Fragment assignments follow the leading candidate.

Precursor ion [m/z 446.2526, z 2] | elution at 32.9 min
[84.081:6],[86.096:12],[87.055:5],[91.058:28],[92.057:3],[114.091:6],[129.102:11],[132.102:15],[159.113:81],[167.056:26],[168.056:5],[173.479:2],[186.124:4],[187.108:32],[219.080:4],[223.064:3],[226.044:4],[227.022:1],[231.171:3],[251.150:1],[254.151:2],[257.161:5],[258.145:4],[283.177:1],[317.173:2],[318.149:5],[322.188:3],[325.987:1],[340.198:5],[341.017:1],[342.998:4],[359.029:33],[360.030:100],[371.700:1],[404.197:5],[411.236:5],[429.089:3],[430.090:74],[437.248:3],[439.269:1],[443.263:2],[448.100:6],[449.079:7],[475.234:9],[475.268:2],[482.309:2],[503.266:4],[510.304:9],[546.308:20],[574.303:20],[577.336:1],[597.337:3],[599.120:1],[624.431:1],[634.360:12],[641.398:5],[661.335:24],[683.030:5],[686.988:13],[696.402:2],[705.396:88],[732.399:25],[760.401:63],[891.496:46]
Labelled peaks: 84.081 = immonium K-17, 86.096 = immonium L/I, 114.091 = y(1)-18, 132.102 = y(1), 159.113 = a(2), 187.108 = b(2), 231.171 = y(2), 257.161 = int(AGK), 258.145 = b(3), 318.149 = int(M[Oxidation]AV), 371.700 = b(8)-18^2, 404.197 = int(AGKM[Oxidation]), 437.248 = parent-18^2, 443.263 = b(5), 577.336 = y(5), 597.337 = b(7)-64, 634.360 = y(6), 641.398 = y(7)-64, 661.335 = b(7), 696.402 = b(8)-64, 705.396 = y(7), 760.401 = b(8), 891.496 = parent
Candidate peptides:
1. SVAGKM[Oxidation]AVL: 99%
PTMs: oxidation on M6
Calculated monoisotopic mass: 890.4895 Da
Precursor mass error: +1.2 ppm
Residues the ladder does not order: S1-V2, M6-A7

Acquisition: This one is from Homo sapiens. Recorded for this sample: run type: fraction series; strain: SK-N-MC expressing HLA-A*02:01; material: cells; health: Ewing sarcoma; treatment: untreated; extract: HLA class I peptides (bb7.2 immunoprecipitation); fraction: 9. No enzymatic digestion preceded the measurement of these peptides. The spectra were recorded on Orbitrap Fusion.